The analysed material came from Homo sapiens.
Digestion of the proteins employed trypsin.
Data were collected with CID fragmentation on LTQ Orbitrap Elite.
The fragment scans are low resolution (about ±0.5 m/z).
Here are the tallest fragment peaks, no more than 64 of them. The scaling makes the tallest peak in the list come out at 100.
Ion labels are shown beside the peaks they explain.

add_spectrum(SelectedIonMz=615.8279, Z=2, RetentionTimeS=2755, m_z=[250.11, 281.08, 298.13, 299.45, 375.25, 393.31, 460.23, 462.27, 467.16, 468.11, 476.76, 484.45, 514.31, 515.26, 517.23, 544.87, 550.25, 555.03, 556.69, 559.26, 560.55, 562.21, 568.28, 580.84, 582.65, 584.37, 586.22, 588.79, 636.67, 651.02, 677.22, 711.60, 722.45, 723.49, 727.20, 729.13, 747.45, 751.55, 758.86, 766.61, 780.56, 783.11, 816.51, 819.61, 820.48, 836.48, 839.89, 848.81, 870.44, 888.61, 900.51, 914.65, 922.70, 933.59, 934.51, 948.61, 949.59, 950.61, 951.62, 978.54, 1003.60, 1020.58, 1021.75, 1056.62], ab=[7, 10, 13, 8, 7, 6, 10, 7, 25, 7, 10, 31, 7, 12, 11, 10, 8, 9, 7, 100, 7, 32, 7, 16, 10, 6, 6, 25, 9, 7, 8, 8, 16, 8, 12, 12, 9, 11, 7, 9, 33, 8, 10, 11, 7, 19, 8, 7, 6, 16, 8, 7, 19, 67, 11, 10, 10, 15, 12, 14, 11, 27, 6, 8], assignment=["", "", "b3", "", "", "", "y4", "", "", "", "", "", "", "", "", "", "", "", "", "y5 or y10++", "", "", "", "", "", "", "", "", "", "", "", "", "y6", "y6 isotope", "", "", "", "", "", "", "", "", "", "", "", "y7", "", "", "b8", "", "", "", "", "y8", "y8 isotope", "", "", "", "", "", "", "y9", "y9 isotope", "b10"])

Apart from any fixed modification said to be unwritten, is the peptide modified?
None.

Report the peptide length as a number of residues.
Residue count: 11.

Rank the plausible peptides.
LPSPNYVVADR
Chance of being right: 0.99
Not ruled out: none found